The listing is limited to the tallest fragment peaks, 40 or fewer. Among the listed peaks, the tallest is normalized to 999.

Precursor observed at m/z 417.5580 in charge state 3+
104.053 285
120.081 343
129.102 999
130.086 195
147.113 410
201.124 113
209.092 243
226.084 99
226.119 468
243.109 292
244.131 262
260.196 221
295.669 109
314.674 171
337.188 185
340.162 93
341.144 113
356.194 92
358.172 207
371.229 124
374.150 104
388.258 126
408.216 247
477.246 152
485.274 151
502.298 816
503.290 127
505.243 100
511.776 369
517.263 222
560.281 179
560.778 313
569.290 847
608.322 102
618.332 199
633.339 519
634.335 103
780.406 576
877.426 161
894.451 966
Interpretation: IDKNFMNQIK (high)
Calculated mass: 1249.6489 Da
Backbone bonds with an ion: 9 of 9
Protein match: MotA/TolQ/ExbB proton channel (Celly_2039, F0RDV0)
Protein positions: 67-76
Protein's organism: Cellulophaga lytica
Neutral mass: 1249.652 Da
Order not fixed by the main ion series: none
Assigned peaks: [(104.05, "immonium M"), (120.08, "immonium F"), (129.10, "y1-H2O"), (130.09, "y1-NH3"), (147.11, "y1"), (201.12, "a2"), (243.11, "int(NQ)"), (244.13, "int(DK)"), (260.20, "y2"), (356.19, "int(NQI)"), (358.17, "int(DKN)"), (371.23, "y3-NH3"), (374.15, "int(MNQ)"), (388.26, "y3"), (485.27, "y4-NH3"), (502.30, "y4"), (505.24, "int(DKNF)"), (511.78, "y8++"), (560.28, "y9-H2O++"), (560.78, "y9-NH3++"), (569.29, "y9++"), (633.34, "y5"), (780.41, "y6"), (877.43, "y7-NH3"), (894.45, "y7")]

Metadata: Species in the dataset: Cellulophaga lytica and Pseudosulfitobacter pseudonitzschiae. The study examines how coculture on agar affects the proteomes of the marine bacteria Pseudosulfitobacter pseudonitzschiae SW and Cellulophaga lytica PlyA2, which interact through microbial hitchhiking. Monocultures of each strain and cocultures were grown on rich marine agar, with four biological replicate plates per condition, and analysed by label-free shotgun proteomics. Sample conditions: material: cells from agar colonies; medium: RMAR agar (1.2% agar). Proteins were proteolysed with trypsin. Fragmentation: HCD; instrument: Orbitrap Exploris 480.